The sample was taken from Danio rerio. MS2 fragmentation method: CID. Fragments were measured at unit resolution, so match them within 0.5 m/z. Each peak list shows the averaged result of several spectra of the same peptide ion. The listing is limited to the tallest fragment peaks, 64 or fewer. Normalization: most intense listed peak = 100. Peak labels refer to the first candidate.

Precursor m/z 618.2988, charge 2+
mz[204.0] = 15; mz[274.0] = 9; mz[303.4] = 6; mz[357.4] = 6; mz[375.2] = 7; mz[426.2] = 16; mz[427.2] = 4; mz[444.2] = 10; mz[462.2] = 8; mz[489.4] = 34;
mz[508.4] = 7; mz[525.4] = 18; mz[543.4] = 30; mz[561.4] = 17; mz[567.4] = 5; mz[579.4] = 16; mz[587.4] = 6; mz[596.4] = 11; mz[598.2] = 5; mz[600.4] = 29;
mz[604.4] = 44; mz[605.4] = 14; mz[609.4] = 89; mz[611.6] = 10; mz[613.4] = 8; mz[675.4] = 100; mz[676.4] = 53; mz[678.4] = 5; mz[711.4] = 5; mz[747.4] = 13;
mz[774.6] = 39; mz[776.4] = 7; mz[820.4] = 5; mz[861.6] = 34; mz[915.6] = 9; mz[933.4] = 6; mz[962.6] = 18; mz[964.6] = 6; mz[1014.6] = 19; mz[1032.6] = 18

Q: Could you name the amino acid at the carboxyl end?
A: Lysine (K).

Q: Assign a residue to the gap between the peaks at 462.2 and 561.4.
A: The two peaks differ by 99.2; this matches valine (V), residue mass 99.1.

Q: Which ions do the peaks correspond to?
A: 303.4: y3+, 489.4: y4+, 604.4: y5+, 675.4: y6+, 774.6: y7+, 861.6: y8+, 962.6: y9+, 375.2: b4+, 462.2: b5+, 561.4: b6+, 747.4: b8+, 933.4: b9+, 1032.6: b10+, 587.4: y5-NH3+, 357.4: b4-H2O+, 444.2: b5-H2O+, 543.4: b6-H2O+, 915.6: b9-H2O+, 1014.6: b10-H2O+, 609.4: precursor-H2O++, 605.4: y5+ isotope, 676.4: y6+ isotope

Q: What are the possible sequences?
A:
#1 SGETSVADWVGK, probability 0.99

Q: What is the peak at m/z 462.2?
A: m/z 462.2 is b5+: the first 5 residues (SGETS), charge 1+.

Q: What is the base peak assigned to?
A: That peak, m/z 675.4, is y6+: the last 6 residues (ADWVGK), charge 1+.

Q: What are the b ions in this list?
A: b4, b5, b6, b8, b9 and b10.

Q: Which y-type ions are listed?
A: y3, y4, y5, y6, y7, y8 and y9.